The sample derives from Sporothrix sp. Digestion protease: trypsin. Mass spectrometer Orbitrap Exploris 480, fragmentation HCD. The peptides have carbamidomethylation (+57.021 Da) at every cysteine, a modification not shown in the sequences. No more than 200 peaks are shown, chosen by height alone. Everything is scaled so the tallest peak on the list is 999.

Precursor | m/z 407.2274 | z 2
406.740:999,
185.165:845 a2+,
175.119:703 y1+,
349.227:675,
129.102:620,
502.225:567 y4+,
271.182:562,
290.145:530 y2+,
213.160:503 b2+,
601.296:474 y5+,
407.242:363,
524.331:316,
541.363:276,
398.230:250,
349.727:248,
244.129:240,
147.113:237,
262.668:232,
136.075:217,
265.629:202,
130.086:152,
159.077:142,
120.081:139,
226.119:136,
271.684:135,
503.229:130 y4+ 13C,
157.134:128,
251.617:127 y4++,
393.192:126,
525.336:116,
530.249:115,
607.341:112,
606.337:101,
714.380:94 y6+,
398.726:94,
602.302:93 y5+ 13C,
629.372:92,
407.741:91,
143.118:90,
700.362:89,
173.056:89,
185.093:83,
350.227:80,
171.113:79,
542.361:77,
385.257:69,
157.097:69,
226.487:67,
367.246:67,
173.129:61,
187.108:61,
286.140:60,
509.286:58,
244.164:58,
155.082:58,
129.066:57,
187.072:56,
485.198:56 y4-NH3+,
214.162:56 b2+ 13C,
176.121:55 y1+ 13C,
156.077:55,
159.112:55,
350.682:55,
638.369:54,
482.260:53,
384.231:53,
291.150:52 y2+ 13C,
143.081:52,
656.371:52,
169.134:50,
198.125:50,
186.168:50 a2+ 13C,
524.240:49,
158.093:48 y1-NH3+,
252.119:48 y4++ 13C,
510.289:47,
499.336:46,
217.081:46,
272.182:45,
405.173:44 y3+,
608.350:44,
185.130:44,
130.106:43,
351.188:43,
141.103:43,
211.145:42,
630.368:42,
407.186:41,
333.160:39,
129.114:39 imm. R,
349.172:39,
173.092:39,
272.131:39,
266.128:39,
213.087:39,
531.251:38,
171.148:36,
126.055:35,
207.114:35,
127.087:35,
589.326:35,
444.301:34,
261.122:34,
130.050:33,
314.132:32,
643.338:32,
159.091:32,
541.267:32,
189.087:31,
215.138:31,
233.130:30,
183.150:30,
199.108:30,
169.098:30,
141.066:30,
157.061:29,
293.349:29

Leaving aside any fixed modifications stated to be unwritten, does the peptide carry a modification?
No, nothing to report.

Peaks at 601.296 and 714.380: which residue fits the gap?
The gap comes to 113.084. The residue that fits is leucine or isoleucine (L/I), residue mass 113.084.

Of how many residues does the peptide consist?
7 residues.

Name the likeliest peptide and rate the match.
VIVPDDR - 0.99

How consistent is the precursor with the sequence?
The calculated m/z is 407.2269, so the error is +1.3 ppm.

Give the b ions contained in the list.
b2.